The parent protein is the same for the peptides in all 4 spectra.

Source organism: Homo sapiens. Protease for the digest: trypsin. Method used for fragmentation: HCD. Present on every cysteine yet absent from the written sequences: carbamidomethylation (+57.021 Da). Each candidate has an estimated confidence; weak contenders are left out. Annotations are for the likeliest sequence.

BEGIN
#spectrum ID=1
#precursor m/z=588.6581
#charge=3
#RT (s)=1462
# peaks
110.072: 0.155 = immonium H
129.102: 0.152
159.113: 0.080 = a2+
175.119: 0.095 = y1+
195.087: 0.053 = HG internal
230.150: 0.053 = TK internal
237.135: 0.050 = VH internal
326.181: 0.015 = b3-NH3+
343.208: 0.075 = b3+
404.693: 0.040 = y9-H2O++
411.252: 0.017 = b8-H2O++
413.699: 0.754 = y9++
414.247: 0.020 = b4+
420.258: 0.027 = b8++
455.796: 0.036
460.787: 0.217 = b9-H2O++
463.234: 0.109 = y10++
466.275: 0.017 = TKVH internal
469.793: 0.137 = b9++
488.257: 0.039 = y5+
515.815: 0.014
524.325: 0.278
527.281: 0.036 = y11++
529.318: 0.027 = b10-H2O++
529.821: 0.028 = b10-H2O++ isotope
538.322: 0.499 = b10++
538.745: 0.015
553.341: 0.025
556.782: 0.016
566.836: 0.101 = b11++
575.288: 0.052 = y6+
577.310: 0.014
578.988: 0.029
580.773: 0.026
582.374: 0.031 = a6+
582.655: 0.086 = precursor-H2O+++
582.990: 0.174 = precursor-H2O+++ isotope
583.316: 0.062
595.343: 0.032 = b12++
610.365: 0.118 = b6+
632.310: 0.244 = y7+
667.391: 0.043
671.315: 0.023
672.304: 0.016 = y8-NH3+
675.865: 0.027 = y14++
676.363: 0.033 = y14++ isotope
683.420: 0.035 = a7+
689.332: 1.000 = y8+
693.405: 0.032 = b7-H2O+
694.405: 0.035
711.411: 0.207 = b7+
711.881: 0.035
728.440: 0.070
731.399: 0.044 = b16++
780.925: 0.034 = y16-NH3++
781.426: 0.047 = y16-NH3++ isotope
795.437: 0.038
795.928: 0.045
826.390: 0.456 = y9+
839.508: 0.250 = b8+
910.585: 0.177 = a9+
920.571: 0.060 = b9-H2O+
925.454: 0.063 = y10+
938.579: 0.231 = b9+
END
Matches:
  SVRAPVTKVHGGSGGAQR (near certain, 99%)

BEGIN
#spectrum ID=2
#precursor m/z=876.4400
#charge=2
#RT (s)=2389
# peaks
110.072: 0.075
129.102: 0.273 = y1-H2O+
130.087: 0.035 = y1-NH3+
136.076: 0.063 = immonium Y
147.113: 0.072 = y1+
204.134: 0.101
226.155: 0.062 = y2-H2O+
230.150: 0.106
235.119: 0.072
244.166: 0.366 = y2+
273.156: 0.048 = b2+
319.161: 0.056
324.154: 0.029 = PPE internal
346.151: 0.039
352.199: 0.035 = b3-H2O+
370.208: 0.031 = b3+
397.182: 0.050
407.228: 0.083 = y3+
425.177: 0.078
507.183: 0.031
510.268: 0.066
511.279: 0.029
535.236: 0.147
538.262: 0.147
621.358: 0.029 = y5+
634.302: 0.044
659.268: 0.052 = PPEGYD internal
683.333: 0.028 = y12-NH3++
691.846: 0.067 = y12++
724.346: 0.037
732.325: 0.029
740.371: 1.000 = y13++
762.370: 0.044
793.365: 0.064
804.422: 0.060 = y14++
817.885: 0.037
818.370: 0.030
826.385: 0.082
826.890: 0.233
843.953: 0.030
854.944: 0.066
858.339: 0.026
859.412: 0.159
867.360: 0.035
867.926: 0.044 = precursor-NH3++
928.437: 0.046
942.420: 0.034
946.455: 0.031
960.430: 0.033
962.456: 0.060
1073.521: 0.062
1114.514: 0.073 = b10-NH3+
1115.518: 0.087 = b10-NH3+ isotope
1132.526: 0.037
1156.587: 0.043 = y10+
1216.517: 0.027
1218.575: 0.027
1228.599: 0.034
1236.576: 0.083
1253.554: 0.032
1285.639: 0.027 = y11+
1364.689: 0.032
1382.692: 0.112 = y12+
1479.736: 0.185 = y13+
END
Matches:
  [Carbamyl]-TKPPEGYDTVTLYPK (very likely, 90%)

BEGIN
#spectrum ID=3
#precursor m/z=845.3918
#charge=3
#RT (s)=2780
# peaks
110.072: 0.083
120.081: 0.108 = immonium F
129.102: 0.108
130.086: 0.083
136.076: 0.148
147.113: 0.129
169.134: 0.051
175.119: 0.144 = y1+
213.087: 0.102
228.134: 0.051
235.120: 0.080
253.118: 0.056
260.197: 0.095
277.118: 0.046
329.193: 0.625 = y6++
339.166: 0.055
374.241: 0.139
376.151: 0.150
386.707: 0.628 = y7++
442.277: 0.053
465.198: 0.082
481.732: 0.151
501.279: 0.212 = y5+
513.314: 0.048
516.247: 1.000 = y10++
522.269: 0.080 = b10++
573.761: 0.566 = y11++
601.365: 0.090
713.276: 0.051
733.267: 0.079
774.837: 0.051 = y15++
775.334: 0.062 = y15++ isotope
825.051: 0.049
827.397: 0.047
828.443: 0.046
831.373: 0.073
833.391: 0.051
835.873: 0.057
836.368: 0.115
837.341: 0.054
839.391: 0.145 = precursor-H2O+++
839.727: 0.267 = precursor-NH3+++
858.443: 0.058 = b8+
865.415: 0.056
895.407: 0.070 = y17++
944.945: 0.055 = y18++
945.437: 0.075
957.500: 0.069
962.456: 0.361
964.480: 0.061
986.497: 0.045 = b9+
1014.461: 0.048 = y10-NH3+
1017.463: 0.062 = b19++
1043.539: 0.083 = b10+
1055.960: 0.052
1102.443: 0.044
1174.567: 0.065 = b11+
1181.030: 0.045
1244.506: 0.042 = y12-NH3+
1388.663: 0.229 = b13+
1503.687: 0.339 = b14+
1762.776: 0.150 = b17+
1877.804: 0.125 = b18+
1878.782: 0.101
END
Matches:
  [Gln->pyro-Glu]-QSGSFRVLQGMVDDGSDDRPAGTR (near certain, 99%)

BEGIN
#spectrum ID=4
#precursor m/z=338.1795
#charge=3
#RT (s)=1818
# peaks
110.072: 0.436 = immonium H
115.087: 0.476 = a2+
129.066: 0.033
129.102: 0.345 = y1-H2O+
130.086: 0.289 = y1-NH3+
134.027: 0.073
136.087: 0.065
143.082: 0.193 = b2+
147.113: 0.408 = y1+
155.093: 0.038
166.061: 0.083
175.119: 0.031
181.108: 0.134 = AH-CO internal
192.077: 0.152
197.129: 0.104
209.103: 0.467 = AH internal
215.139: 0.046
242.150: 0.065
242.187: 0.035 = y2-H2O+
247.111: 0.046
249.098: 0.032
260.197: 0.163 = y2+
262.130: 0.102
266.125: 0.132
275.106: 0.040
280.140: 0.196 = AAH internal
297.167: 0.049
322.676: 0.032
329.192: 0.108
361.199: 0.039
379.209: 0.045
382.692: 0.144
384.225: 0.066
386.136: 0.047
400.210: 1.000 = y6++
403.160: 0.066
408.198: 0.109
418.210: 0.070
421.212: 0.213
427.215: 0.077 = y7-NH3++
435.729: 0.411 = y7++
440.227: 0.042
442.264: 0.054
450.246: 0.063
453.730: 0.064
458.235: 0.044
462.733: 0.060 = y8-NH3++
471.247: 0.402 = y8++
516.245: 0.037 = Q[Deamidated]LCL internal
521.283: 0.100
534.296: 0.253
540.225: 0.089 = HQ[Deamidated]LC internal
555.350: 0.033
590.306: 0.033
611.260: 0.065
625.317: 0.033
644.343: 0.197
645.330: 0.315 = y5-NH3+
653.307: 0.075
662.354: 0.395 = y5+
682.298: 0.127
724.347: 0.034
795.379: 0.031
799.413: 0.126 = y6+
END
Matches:
  AAAHQ[Deamidated]LCLK (near certain, 99%)

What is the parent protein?
PDZ and LIM domain protein 3 (PDLIM3, Q53GG5).

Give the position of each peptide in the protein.
AAAHQLCLK (71-79), QSGSFRVLQGMVDDGSDDRPAGTR (249-272), SVRAPVTKVHGGSGGAQR (273-290), TKPPEGYDTVTLYPK (349-363).

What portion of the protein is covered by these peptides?
Sequence coverage is 18% (66 of 364 residues).